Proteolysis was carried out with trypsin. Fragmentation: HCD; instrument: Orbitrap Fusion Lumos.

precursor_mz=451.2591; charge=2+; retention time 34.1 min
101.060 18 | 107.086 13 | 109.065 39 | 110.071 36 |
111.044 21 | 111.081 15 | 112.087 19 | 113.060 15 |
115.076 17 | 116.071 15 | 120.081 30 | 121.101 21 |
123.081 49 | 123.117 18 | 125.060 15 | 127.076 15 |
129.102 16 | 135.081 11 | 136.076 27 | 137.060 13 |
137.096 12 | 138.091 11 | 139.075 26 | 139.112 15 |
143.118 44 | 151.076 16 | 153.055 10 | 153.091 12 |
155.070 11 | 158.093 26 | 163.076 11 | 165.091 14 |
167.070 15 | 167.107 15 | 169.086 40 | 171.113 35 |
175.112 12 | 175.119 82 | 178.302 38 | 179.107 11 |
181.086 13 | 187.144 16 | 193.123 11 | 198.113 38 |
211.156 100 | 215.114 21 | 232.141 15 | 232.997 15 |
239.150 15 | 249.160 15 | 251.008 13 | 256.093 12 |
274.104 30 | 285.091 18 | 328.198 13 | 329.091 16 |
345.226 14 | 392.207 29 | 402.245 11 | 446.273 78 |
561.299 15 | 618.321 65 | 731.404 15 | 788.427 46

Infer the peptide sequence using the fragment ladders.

The precursor ion at m/z 451.2591 carries charge 2+, so its neutral mass is 900.504 Da.

For the y series, read from the C-terminus and start from water plus a proton (19.018):
y1 175.119: +156.101 = R
y2 232.141: +57.022 = G
y3 345.226: +113.085 = L/I
y4 446.273: +101.047 = T
y5 561.299: +115.026 = D
y6 618.321: +57.022 = G
y7 731.404: +113.083 = L/I
y8 788.427: +57.023 = G
Last y -> MH+ (whole peptide): 113.08 = L/I

LGLGDTLGR is the matched peptide, and its calculated mass is 900.503 Da. The steps do not tell L from I, so the letters chosen there are not shown by the ladders.

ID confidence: 0.99
Fragment matches: 112.087: immonium R-NH3, 143.118: a2+, 158.093: y1-NH3+, 171.113: b2+, 175.119: y1+, 215.114: y2-NH3+, 232.141: y2+, 256.093: int(GDT-H2O), 274.104: int(GDT), 328.198: y3-NH3+, 345.226: y3+, 446.273: y4+, 561.299: y5+, 618.321: y6+, 731.404: y7+, 788.427: y8+